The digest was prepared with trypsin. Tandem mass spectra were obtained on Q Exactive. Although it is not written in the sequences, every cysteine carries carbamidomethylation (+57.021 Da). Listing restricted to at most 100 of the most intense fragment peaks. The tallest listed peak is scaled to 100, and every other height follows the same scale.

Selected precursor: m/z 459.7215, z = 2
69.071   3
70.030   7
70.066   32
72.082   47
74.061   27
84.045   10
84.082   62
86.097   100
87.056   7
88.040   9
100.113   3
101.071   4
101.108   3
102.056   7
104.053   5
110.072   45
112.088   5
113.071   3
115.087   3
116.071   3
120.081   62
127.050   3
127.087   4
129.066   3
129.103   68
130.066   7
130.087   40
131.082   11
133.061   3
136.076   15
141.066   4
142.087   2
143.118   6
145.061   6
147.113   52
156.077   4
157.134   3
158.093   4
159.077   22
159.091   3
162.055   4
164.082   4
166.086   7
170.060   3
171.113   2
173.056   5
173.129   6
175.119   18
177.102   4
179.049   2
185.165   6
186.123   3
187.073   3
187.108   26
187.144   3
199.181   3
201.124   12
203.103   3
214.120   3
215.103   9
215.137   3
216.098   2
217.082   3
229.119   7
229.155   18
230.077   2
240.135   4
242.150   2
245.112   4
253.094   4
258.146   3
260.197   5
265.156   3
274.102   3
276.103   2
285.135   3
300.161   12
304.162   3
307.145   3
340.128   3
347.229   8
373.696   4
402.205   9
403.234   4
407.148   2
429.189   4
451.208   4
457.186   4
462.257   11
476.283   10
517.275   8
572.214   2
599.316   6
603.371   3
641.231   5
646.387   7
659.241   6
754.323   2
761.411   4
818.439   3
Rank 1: DGFHDSIK
Estimated confidence: 0.99
Elemental formula: C40H59N11O14 | Monoisotopic mass: 917.4243 Da | Precursor error: +4.5 ppm | Matched intensity: 52% | Measured neutral mass: 917.428 Da | Order taken from the database: none
Identified fragments:
imm. K-17	84.08
imm. L/I	86.10
a1	88.04
imm. K	101.11
imm. H	110.07
imm. F	120.08
y1-18	129.10
y1-17	130.09
a2	145.06
y1	147.11
b2	173.06
y2	260.20
y5^2+	300.16
internal HDS	340.13
y3	347.23
y6^2+	373.70
y7^2+	402.21
a4	429.19
p-17^2+	451.21
b4	457.19
y4	462.26
b5	572.21
y5	599.32
b6-18	641.23
b6	659.24
b7-18	754.32